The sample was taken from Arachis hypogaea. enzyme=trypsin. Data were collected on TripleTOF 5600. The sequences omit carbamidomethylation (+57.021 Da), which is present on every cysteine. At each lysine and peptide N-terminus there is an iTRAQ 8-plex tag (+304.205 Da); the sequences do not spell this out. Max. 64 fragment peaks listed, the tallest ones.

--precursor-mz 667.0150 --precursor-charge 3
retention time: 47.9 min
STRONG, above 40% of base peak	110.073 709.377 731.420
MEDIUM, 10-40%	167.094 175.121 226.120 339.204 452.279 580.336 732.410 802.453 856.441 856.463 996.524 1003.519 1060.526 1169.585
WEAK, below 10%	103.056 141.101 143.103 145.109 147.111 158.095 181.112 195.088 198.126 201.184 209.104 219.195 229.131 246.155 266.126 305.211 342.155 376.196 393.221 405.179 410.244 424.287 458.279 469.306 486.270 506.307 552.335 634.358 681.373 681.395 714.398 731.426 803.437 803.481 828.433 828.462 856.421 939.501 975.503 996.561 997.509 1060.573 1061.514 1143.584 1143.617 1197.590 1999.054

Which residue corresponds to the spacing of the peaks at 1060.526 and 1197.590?
Gap of 137.064 observed, consistent with residue mass 137.059 for histidine (H).

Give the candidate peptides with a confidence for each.
- FQEFFGHAPQLFAR 0.99

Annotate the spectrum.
{"731.42": "y_6", "110.07": "immonium H", "709.38": "b_3", "802.45": "y_7", "1060.53": "b_6", "452.28": "b_1", "580.34": "b_2", "856.44": "b_4", "175.12": "y_1", "996.52": "y_9", "1003.52": "b_5", "714.40": "y_6-NH3", "506.31": "y_4", "195.09": "int GH", "424.29": "a_1", "305.21": "tag ion", "209.10": "int HA", "939.50": "y_8", "681.40": "a_3", "634.36": "y_5", "1143.62": "y_10", "393.22": "y_3", "266.13": "int GHA", "158.10": "y_1-NH3", "1197.59": "b_7", "229.13": "y_2-NH3", "342.16": "int FGH", "376.20": "y_3-NH3", "246.16": "y_2", "552.34": "a_2", "486.27": "int PQLF"}

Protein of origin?
Galactokinase (Ahy_A01g001101, A0A445EM30), residues 39 to 52; the same sequence is also encoded elsewhere (other genes: 1).